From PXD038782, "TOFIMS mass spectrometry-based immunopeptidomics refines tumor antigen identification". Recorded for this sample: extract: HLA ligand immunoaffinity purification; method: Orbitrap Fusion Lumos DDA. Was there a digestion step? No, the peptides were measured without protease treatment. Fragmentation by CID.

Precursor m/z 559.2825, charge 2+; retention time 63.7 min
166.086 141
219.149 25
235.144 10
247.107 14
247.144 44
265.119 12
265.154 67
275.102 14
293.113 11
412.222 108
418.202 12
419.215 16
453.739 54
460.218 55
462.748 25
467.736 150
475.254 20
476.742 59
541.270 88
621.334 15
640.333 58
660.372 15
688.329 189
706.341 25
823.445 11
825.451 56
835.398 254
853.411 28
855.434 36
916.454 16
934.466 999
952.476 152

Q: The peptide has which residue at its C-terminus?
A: Phenylalanine [F].

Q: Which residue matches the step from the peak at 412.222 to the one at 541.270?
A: The step is 129.048; glutamate (E) has residue mass 129.043 and matches it.

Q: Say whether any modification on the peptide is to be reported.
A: None.

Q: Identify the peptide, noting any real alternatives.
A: EYGKVEFVF
Reliability: 99%
Alternatives: nothing close

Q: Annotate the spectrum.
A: b8-H2O+ = 934.47, b7-H2O+ = 835.40, b6-H2O+ = 688.33, b8+ = 952.48, b8-H2O++ = 467.74, y1+ = 166.09, y3+ = 412.22, y4+ = 541.27, y2+ = 265.15, b8++ = 476.74, y5+ = 640.33, y7+ = 825.45, b4-H2O+ = 460.22, y2-H2O+ = 247.14, b7+ = 853.41, b6+ = 706.34, int(VEFV) = 475.25, b2-H2O+ = 275.10, b7-H2O++ = 418.20, a2+ = 265.12, b2+ = 293.11

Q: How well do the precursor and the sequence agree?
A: The calculated m/z equals 559.2819; accordingly, the error equals +1.1 ppm.

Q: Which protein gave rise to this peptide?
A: Tensin-1 (TNS1, Q9HBL0), residues 421 to 429.